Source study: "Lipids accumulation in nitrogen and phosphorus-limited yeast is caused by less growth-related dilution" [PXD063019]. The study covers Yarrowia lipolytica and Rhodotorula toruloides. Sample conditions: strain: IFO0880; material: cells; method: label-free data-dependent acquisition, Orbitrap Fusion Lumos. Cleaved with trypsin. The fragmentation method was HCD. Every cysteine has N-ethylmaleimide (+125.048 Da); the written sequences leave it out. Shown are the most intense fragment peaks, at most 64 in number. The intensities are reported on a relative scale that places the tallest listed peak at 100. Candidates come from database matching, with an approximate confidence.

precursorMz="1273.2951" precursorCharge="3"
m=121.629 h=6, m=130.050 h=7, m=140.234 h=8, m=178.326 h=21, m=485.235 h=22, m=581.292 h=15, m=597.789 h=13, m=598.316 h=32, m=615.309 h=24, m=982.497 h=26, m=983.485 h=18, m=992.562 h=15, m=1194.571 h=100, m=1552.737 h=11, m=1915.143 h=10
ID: INAADIPPTVTWGTSPEDTVSITGTVPDPAQAPNDAAK - 60%; anything else - 40%
Assigned peaks: [(1194.571, "y(12)"), (598.316, "b(6)"), (982.497, "y(10)"), (615.309, "y(6)"), (485.235, "b(5)"), (581.292, "b(6)-NH3"), (597.789, "y(12)(2+)"), (1552.737, "y(16)")]